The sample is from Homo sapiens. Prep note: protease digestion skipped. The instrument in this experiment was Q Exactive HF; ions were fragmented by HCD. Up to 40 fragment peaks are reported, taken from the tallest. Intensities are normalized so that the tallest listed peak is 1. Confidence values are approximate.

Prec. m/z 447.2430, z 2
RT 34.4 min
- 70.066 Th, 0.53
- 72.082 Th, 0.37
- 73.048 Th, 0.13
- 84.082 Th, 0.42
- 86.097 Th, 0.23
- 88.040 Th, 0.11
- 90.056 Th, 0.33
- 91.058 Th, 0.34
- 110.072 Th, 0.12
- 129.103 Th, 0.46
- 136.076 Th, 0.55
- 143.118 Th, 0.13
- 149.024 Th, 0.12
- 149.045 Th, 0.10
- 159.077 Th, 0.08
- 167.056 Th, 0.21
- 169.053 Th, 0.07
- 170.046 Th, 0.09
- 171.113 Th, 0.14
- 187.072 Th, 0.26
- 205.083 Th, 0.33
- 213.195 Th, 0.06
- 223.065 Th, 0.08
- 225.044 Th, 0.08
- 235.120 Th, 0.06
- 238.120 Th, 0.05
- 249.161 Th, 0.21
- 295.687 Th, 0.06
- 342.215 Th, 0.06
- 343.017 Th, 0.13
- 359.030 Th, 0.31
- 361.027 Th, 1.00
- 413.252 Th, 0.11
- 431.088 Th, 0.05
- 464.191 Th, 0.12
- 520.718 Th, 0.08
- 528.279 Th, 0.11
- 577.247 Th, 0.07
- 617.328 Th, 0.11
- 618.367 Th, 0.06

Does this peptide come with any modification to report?
No modifications to list.

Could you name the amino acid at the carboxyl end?
A (alanine).

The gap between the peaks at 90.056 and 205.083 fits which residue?
Here the gap is 115.027, a match for aspartate (D) with its residue mass of 115.027.

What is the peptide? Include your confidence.
YLKGGVADA (99%)

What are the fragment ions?
72.082 immonium V, 84.082 immonium K-NH3, 86.097 immonium L/I, 88.040 immonium D, 90.056 y1, 136.076 immonium Y, 187.072 y2-H2O, 205.083 y2, 249.161 a2, 342.215 int KGGV, 617.328 y7, 618.367 b6